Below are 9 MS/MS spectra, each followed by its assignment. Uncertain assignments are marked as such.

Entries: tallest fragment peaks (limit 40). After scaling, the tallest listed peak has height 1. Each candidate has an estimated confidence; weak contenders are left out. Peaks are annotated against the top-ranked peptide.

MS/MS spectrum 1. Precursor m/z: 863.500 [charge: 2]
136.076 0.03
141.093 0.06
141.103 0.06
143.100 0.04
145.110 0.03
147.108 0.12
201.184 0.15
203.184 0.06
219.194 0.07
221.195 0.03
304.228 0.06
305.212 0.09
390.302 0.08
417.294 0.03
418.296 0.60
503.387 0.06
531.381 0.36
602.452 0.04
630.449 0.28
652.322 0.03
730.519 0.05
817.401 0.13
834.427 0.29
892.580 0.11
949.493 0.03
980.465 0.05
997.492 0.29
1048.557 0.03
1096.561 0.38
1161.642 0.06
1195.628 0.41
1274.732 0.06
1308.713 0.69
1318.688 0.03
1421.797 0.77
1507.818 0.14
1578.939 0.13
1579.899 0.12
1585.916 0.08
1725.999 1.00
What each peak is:
m/z 136.076: Y immonium
m/z 305.212: intact tag
m/z 390.302: a1
m/z 418.296: b1
m/z 503.387: a2
m/z 531.381: b2
m/z 602.452: a3
m/z 630.449: b3
m/z 817.401: y6-NH3
m/z 834.427: y6
m/z 892.580: b5
m/z 980.465: y7-NH3
m/z 997.492: y7
m/z 1096.561: y8
m/z 1195.628: y9
m/z 1308.713: y10
m/z 1725.999: parent
Best candidate: (itraq8)-LLVVYPWTQRF (0.99)
Bond coverage: 5 of 10

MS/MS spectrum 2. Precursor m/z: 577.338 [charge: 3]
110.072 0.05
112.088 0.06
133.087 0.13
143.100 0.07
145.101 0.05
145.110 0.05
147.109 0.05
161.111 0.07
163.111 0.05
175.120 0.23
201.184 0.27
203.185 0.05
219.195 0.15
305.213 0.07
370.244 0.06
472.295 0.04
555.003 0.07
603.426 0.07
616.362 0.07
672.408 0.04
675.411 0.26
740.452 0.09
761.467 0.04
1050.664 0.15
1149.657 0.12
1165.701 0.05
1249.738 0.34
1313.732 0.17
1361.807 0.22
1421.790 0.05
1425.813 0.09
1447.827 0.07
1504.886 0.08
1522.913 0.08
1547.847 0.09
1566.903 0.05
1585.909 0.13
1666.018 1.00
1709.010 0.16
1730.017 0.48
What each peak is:
m/z 112.088: R-NH3 immonium
m/z 175.120: y1
m/z 305.213: intact tag
m/z 616.362: b3-CH4SO
m/z 1050.664: y7
m/z 1165.701: y8
m/z 1730.017: parent
Best candidate: (itraq8)-M(ox)IDAATLK(itraq8)SR (0.80)

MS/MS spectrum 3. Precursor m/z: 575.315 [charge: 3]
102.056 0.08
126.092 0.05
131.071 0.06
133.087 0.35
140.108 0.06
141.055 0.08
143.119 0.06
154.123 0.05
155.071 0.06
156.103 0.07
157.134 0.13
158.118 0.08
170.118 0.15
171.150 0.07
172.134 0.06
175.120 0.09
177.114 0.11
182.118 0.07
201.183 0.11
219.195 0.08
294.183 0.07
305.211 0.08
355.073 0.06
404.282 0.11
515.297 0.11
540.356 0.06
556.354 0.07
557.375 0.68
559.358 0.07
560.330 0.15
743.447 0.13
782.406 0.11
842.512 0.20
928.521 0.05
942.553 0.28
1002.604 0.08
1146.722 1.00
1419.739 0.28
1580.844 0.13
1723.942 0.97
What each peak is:
m/z 175.120: y1
m/z 305.211: intact tag
m/z 515.297: y5
m/z 782.406: b5
m/z 942.553: y9
m/z 1723.942: parent
Best candidate: (itraq8)-GFSAN(deam)SARLPGVSR (0.60)

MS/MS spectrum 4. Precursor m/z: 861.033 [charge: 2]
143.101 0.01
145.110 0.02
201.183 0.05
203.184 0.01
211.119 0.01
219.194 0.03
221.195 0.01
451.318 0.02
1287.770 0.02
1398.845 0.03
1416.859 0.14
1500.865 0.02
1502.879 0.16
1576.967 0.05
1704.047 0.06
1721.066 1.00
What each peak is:
m/z 211.119: b2-NH3
m/z 451.318: y1
m/z 1721.066: parent
Best candidate: ARPAK(itraq8)AAATQK(itraq8) (0.60)

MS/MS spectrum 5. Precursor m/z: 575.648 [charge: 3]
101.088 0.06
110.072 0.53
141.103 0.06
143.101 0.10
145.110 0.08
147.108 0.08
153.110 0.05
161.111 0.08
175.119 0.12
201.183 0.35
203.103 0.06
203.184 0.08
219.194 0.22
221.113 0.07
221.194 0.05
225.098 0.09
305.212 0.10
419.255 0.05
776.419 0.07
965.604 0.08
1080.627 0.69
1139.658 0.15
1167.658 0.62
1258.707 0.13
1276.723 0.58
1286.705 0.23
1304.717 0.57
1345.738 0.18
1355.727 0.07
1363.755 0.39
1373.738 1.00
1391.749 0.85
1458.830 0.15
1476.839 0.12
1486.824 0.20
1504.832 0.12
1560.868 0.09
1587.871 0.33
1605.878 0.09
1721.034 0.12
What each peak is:
m/z 110.072: H immonium
m/z 203.103: y2-H2O
m/z 221.113: y2
m/z 225.098: int SH
m/z 305.212: intact tag
m/z 419.255: b1
m/z 965.604: b3
m/z 1080.627: b4
m/z 1139.658: a5
m/z 1167.658: b5
m/z 1276.723: a6
m/z 1286.705: b6-H2O
m/z 1304.717: b6
m/z 1363.755: a7
m/z 1373.738: b7-H2O
m/z 1391.749: b7
m/z 1476.839: a8
m/z 1486.824: b8-H2O
m/z 1504.832: b8
m/z 1587.871: b9-H2O
m/z 1605.878: b9
Best candidate: (itraq8)-NNK(itraq8)DSHSLTT (0.99)
Bond coverage: 8 of 9

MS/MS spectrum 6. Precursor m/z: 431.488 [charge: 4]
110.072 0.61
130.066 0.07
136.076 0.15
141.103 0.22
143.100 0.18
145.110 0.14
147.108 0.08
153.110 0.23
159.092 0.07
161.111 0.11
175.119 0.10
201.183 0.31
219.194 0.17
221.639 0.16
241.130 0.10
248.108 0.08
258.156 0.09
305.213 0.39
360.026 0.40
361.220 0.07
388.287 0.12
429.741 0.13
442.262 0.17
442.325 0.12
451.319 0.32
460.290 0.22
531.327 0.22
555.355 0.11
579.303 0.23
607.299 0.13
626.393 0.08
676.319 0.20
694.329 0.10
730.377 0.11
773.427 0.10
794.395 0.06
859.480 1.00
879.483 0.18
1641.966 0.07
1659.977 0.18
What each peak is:
m/z 110.072: H immonium
m/z 175.119: y1
m/z 221.639: b1++
m/z 305.213: intact tag
m/z 361.220: y3
m/z 460.290: y4
m/z 531.327: y5
m/z 555.355: b2
m/z 626.393: b3
m/z 773.427: b4
m/z 879.483: y8
Best candidate: (itraq8)-HLAM(ox)APNHAVVSR (0.99)
Bond coverage: 9 of 12

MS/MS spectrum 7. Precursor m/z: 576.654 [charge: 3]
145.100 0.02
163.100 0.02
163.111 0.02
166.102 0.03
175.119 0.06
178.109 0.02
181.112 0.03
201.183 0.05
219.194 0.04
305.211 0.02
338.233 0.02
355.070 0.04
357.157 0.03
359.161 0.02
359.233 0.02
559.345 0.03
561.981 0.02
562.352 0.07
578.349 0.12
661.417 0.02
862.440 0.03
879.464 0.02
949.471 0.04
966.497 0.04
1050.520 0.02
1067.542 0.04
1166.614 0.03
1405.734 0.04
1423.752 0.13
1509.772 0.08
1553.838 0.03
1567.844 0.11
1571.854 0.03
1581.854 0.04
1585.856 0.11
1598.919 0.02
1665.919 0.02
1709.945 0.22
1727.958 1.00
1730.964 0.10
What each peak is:
m/z 175.119: y1
m/z 305.211: intact tag
m/z 562.352: b2
m/z 661.417: b3
m/z 862.440: y8-NH3
m/z 879.464: y8
m/z 949.471: y9-NH3
m/z 966.497: y9
m/z 1050.520: y10-NH3
m/z 1067.542: y10
m/z 1166.614: y11
m/z 1553.838: b12
m/z 1598.919: y12
m/z 1727.958: parent
Best candidate: EK(itraq8)VTSGSTTTTRR (0.99)
Bond coverage: 6 of 12

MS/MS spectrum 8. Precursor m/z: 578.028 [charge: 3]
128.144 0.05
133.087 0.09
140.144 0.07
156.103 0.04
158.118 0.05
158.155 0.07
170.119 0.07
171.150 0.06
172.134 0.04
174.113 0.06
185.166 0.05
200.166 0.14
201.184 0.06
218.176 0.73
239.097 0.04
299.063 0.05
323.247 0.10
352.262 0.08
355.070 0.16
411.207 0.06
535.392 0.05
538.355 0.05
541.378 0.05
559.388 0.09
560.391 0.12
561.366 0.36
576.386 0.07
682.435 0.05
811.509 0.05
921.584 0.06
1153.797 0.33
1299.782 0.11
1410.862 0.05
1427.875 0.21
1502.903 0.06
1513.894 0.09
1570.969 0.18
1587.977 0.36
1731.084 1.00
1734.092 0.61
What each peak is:
m/z 185.166: a2
m/z 538.355: y2
m/z 682.435: b6
m/z 811.509: b7
m/z 921.584: y5
m/z 1502.903: y10-NH3
Best candidate: VLRSILENLRSK(itraq8) (0.85)
Bond coverage: 3 of 11

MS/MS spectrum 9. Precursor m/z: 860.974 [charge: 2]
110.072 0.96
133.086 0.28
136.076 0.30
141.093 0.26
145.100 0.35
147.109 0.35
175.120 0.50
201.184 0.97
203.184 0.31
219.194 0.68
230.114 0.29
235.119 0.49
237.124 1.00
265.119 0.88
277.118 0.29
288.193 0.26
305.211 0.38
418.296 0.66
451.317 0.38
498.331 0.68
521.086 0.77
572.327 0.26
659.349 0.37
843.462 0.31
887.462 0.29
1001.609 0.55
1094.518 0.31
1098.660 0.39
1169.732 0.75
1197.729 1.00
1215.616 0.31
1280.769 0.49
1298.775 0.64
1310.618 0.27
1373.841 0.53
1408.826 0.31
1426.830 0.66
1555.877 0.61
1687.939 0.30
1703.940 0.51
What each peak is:
m/z 277.118: y2-H2O
m/z 305.211: intact tag
m/z 418.296: b1
m/z 1001.609: b6
m/z 1098.660: b7
m/z 1169.732: a8
m/z 1197.729: b8
m/z 1280.769: b9-H2O
m/z 1298.775: b9
m/z 1408.826: b10-H2O
m/z 1426.830: b10
m/z 1555.877: b11
Best candidate: (itraq8)-LREQLGPVTQEF (0.99)
Bond coverage: 7 of 11

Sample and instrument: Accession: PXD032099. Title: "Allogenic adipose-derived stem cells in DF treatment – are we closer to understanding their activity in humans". The material is from Homo sapiens. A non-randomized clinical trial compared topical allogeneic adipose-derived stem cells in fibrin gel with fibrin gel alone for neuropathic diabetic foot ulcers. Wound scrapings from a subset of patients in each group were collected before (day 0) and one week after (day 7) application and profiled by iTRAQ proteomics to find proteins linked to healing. The digest was prepared with trypsin. Acquisition instrument: Q Exactive. Peaks come from MaxQuant's processed lists, in which most multiply charged fragments are given as 1+.